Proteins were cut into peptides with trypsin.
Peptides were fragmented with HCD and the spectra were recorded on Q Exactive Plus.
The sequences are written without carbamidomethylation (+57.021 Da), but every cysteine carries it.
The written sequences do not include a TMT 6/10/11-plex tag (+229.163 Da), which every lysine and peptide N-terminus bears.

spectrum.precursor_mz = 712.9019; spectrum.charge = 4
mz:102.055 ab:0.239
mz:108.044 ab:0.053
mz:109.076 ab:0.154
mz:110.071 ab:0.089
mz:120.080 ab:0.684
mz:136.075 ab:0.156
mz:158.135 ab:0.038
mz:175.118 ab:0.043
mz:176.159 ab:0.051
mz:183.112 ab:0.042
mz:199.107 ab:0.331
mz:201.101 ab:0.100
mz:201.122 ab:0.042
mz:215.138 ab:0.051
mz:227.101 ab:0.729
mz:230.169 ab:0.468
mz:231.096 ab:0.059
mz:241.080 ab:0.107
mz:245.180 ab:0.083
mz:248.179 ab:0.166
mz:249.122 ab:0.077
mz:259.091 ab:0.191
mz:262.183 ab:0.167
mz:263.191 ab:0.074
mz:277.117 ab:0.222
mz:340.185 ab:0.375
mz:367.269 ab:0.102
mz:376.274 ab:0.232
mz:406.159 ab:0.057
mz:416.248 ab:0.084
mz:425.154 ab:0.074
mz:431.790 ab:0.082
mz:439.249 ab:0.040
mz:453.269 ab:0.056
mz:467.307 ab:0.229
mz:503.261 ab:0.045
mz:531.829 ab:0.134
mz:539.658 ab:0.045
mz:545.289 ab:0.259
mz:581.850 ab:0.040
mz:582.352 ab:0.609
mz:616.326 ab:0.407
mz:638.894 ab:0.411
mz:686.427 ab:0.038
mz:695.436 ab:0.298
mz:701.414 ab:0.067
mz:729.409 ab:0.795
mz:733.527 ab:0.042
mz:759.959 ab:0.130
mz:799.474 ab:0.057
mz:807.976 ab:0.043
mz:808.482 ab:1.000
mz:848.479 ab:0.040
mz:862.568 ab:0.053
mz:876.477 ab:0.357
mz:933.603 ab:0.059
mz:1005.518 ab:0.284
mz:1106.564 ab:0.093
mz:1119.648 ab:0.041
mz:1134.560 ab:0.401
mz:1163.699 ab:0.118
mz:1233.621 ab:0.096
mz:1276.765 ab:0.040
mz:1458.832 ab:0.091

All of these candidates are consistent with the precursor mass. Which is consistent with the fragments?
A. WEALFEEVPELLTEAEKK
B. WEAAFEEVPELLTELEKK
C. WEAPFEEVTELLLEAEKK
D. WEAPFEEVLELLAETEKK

Option A: WEALFEEVPELLTEAEKK.

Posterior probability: 99%
Explained peaks: 376.274 y1; 733.527 y2; 367.269 y2++; 245.180 y2+++; 862.568 y3; 431.790 y3++; 933.603 y4; 467.307 y4++; 531.829 y5++; 1163.699 y6; 582.352 y6++; 638.894 y7++; 695.436 y8++; 759.959 y9++; 808.482 y10++; 416.248 b1; 545.289 b2; 616.326 b3; 729.409 b4; 876.477 b5; 1005.518 b6; 1134.560 b7; 1233.621 b8; 686.427 y8-H2O++; 799.474 y10-H2O++; 701.414 a4; 848.479 a5; 1106.564 a7; 199.107 internal-PE-CO; 215.138 internal-LT; 227.101 internal-PE; 231.096 internal-TE; 241.080 internal-EE-H2O; 249.122 internal-FE-CO; 259.091 internal-EE; 277.117 internal-FE; 340.185 internal-PEL; 406.159 internal-FEE; 439.249 internal-VPEL; 453.269 internal-PELL; 102.055 E immonium; 120.080 F immonium; 230.169 intact tag